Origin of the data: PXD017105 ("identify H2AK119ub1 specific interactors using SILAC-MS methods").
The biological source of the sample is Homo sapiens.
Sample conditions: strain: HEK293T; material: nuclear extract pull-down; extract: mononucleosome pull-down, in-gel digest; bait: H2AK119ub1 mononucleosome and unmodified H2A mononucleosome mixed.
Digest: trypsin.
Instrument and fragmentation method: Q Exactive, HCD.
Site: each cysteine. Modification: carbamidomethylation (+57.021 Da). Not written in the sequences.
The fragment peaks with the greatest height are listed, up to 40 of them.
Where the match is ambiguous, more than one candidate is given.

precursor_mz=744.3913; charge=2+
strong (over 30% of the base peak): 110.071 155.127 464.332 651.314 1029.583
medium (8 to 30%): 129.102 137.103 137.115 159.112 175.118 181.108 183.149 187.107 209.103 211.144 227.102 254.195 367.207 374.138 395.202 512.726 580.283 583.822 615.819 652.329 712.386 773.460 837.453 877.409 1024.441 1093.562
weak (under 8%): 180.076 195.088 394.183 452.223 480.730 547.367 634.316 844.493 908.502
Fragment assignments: 110.07 -> Imm-H; 137.12 -> y1-H2O; 155.13 -> y1; 159.11 -> a2; 181.11 -> internal AH-CO; 183.15 -> internal PL-CO; 187.11 -> b2; 195.09 -> internal HG; 209.10 -> internal AH; 211.14 -> internal PL; 227.10 -> internal PE; 254.20 -> y2; 367.21 -> a4; 374.14 -> internal PEM(+15.99); 394.18 -> internal AHGQ; 395.20 -> b4; 452.22 -> b5; 464.33 -> y4; 512.73 -> b10²⁺; 547.37 -> y5-CH4SO; 580.28 -> b6; 583.82 -> y11-CH4SO²⁺; 615.82 -> y11²⁺; 651.31 -> b7; 712.39 -> parent-CH4SO²⁺; 773.46 -> y7-CH4SO; 837.45 -> y7; 844.49 -> y8-CH4SO; 877.41 -> b9; 908.50 -> y8; 1024.44 -> b10; 1029.58 -> y10-CH4SO; 1093.56 -> y10
Candidates, best first:
#1 SVAHGQAPEM(+15.99)PLVK(+8.01), very strong
Modifications: oxidation on M10 and a heavy SILAC label on K14
Calculated monoisotopic mass: 1486.7693 Da
Precursor mass error: -0.9 ppm
Intensity explained: 89%
Bond coverage: 10 of 13
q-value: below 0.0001
Neutral mass: 1486.768 Da
Residues the ladder does not order: S1-V2, P8-E9, P11-L12